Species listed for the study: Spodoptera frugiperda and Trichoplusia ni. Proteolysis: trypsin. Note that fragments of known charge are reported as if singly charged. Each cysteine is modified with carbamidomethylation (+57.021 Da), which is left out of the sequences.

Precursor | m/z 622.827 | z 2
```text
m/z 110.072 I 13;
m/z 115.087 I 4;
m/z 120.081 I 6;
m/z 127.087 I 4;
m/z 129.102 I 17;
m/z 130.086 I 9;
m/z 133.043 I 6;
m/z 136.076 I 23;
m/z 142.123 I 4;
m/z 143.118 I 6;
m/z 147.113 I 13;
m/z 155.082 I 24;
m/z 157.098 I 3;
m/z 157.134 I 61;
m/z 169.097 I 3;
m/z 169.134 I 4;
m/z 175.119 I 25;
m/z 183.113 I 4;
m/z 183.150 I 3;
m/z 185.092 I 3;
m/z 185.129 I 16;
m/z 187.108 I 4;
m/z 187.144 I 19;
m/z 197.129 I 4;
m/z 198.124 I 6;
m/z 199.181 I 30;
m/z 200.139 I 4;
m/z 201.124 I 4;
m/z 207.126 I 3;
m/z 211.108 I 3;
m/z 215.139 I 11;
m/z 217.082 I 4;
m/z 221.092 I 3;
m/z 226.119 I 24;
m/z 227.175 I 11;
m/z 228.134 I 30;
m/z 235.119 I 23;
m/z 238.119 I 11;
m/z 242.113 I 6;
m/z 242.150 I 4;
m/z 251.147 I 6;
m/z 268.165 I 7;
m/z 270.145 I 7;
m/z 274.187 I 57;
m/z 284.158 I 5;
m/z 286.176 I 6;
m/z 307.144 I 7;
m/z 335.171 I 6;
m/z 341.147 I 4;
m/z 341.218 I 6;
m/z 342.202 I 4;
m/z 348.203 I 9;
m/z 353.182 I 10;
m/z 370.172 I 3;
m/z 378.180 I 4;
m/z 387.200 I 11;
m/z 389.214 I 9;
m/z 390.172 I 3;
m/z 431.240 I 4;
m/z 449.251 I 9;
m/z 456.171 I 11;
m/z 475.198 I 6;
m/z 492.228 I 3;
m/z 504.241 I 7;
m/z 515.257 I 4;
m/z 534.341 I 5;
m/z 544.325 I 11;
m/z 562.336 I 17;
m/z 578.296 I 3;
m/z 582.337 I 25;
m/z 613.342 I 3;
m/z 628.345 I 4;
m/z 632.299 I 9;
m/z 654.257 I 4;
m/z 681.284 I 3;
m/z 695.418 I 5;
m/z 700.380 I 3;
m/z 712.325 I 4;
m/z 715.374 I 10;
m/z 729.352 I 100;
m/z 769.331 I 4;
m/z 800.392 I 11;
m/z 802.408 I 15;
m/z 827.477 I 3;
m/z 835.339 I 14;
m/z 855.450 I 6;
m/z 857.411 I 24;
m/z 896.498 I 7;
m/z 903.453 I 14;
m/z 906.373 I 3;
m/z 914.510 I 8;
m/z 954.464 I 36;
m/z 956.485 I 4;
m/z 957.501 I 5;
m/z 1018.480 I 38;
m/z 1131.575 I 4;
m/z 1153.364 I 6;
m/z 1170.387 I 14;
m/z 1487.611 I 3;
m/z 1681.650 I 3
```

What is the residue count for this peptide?
Number of residues: 11.

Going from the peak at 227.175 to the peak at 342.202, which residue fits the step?
The distance between the peaks is 115.027, which fits the residue mass of aspartate (D), 115.027.

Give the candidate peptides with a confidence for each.
LLDTSSIQPDR (prob. 99%)

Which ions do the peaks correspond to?
1018.480 (y(9)) | 199.181 (a(2)) | 175.119 (y(1)) | 802.408 (y(7)) | 903.453 (y(8)) | 387.200 (y(3)) | 227.175 (b(2)) | 715.374 (y(6)) | 342.202 (b(3)) | 1131.575 (y(10)) | 628.345 (y(5)) | 515.257 (y(4)) | 370.172 (y(3)-NH3)

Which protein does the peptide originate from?
Protein transport protein SEC23 (LOC118275263, A0A9R0DQI1, Spodoptera frugiperda), residues 636 to 646; the same sequence is also encoded elsewhere (other genes: 2).

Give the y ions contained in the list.
y1, y3, y4, y5, y6, y7, y8, y9 and y10.

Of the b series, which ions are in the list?
b2 and b3.